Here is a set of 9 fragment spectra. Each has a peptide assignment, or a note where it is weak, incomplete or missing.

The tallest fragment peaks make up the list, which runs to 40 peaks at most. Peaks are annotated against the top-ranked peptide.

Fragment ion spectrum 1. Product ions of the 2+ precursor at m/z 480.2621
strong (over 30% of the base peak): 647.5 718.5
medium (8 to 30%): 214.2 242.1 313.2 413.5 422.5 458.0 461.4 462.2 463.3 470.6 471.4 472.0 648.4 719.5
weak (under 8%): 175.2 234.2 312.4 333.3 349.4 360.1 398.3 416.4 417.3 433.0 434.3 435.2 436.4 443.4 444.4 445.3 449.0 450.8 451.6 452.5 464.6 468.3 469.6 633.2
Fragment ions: {"y1": 175.2, "a2": 214.2, "b2": 242.1, "y2": 312.4, "b3": 313.2, "y3": 413.5, "y7++": 416.4, "y5": 647.5, "y6": 718.5, "y6 M+1": 719.5}
Likeliest peptide: [Carbamidomethyl]-AIAYATHR
ID confidence: fair
Observed mass: 958.510 Da

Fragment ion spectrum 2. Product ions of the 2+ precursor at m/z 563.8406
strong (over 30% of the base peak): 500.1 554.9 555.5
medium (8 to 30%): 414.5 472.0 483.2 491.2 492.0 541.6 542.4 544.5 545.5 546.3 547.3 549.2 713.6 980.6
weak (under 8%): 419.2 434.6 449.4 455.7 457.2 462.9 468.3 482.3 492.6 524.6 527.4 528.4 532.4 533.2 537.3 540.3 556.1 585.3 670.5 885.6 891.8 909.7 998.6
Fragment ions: {"y4": 414.5, "b4": 457.2, "y5": 542.4, "precursor-H2O++": 554.9, "b5": 585.3, "y6": 670.5, "b6": 713.6, "y8": 885.6, "b8": 909.7, "b9": 980.6}
Likeliest peptide: [Carbamidomethyl]-SPSQKKPVAK
ID confidence: good
Mods: carbamidomethylation on the N-terminus
Source protein: Core histone macro-H2A.1 (Macroh2a1, Q9QZQ8)
Protein's organism: Mus musculus
Observed mass: 1125.667 Da

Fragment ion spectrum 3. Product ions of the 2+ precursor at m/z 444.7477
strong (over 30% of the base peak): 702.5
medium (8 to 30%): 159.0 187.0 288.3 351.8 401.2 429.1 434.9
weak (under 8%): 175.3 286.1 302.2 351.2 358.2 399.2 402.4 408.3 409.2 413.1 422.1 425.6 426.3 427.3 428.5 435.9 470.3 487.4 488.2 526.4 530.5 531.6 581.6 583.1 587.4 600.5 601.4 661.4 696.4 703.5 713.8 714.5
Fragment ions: {"a2": 159.0, "y1": 175.3, "b2": 187.0, "y2": 288.3, "b3": 302.2, "y5++": 351.8, "y3 or y6++": 401.2, "y4": 587.4, "b5": 601.4, "b6-H2O": 696.4, "y5": 702.5, "y5 M+1": 703.5, "b6": 714.5}
Likeliest peptide: SVDE[Carbamidomethyl]IIR
ID confidence: fair
Alternatives: SVD[Carbamidomethyl]EIIR (speculative)
The site of the modification is ambiguous.
Observed mass: 887.481 Da

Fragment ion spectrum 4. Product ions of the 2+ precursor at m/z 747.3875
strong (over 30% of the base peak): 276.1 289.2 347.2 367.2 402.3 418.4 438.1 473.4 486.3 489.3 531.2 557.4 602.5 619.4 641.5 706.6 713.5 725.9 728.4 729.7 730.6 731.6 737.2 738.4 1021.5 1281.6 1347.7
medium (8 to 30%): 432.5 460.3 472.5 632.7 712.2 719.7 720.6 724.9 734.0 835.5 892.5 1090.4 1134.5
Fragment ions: {"y2": 276.1, "b4": 473.4, "b5": 602.5, "y5": 619.4, "y10-H2O++": 632.7, "y10++": 641.5, "y6": 706.6, "precursor-H2O++": 738.4, "y7": 892.5, "y8": 1021.5, "b9": 1090.4, "y9": 1134.5, "y10": 1281.6, "b11": 1347.7}
Likeliest peptide: IVFLEE[Carbamidomethyl]SSQQEK
ID confidence: tentative
Alternatives: IVFLE[Carbamidomethyl]ESSQQEK (speculative)
The site of the modification is ambiguous.
Observed mass: 1492.760 Da

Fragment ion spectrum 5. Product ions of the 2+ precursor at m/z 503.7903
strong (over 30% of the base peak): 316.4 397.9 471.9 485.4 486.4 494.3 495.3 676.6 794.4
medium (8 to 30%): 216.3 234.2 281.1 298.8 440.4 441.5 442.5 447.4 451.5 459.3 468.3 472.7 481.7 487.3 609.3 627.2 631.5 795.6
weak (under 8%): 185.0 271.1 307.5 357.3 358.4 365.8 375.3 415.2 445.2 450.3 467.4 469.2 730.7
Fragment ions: {"a2": 185.0, "y2": 234.2, "y6++": 397.9, "y7++": 447.4, "y4": 494.3, "b5-NH3": 609.3, "y6": 794.4, "y6 M+1": 795.6}
Likeliest peptide: IVKD[Carbamidomethyl]LM[Oxidation]SK
ID confidence: tentative
Alternatives: IVK[Carbamidomethyl]DLM[Oxidation]SK (speculative); [Carbamidomethyl]-IVKDLM[Oxidation]SK (speculative)
The site of the modification is ambiguous.
Observed mass: 1005.566 Da

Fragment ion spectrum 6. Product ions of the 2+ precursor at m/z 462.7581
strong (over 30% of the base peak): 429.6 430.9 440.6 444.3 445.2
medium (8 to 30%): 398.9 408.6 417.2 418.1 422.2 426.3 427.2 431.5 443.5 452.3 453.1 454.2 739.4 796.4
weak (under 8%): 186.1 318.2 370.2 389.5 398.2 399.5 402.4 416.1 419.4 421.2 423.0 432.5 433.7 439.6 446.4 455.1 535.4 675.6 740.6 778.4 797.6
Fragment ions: -
Likeliest peptide: no reliable match
Observed mass: 923.502 Da

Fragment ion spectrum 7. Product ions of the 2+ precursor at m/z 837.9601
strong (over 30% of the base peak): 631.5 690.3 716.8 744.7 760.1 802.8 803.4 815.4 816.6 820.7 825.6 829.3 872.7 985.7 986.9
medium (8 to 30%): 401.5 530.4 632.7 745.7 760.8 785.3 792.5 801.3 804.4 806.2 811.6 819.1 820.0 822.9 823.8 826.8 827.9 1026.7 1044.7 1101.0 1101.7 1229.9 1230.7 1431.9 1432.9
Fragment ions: {"y3": 401.5, "y4": 530.4, "y5": 631.5, "y5 M+1": 632.7, "b6": 690.3, "y12++": 716.8, "y6": 744.7, "y6 M+1": 745.7, "y13++": 760.1, "b7": 803.4, "b7 M+1": 804.4, "precursor-H2O++": 829.3, "y7": 872.7, "y8": 985.7, "b9-H2O": 1026.7, "b9": 1044.7, "y9": 1101.0, "y10": 1229.9, "y10 M+1": 1230.7, "y12": 1431.9, "y12 M+1": 1432.9}
Likeliest peptide: [Carbamidomethyl]-VSSDEDLKLTELLR
ID confidence: good
Mods: carbamidomethylation on the N-terminus
Source protein: Sorting nexin-5 (Snx5, Q9D8U8)
Protein's organism: Mus musculus
Observed mass: 1673.906 Da

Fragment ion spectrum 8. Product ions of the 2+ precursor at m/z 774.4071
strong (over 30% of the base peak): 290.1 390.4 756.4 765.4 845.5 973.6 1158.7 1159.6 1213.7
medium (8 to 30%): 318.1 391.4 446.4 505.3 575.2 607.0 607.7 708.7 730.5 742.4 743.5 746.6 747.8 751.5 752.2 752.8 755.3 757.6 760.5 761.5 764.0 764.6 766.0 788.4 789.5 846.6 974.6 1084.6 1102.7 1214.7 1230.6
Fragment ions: {"a2": 290.1, "y3": 390.4, "y3 M+1": 391.4, "b3": 446.4, "y4": 505.3, "y11-H2O++": 607.0, "b6": 760.5, "precursor-H2O++": 765.4, "y7": 788.4, "y7 M+1": 789.5, "y8": 845.5, "y8 M+1": 846.6, "y9": 973.6, "y9 M+1": 974.6, "y10-H2O": 1084.6, "y10": 1102.7, "b10": 1158.7, "b10 M+1": 1159.6, "y11-NH3": 1213.7, "y11-NH3 M+1": 1214.7, "y11": 1230.6}
Likeliest peptide: [Carbamidomethyl]-FLQEKGPSVDWGK
ID confidence: fair
Observed mass: 1546.800 Da

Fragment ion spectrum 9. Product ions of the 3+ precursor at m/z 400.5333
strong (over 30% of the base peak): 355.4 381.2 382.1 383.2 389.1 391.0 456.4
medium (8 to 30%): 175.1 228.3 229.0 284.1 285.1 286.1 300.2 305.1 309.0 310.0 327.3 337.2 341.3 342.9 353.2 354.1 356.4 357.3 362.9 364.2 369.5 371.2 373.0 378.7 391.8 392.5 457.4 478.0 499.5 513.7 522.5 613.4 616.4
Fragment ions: {"y1": 175.1, "b2": 228.3, "b4++ or y3++": 229.0, "b5++": 309.0, "b3": 327.3, "y2": 369.5, "y5++ or b6++": 373.0, "y3 or b4": 456.4, "b8++": 513.7, "b5": 616.4}
Likeliest peptide: ARVEC[Carbamidomethyl]QSH[Carbamidomethyl]R
ID confidence: good
Mods: carbamidomethylation on C5 and carbamidomethylation on H8
Source protein: Proteasome subunit alpha type-7 (Psma7, Q9Z2U0)
Protein's organism: Mus musculus
Observed mass: 1198.578 Da

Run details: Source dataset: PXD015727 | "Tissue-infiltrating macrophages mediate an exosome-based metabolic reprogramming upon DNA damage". The sample analysed here came from Mus musculus. Digestion of the proteins employed trypsin. Instrument for these spectra: LTQ Orbitrap. Fragment m/z values are accurate only to about 0.5.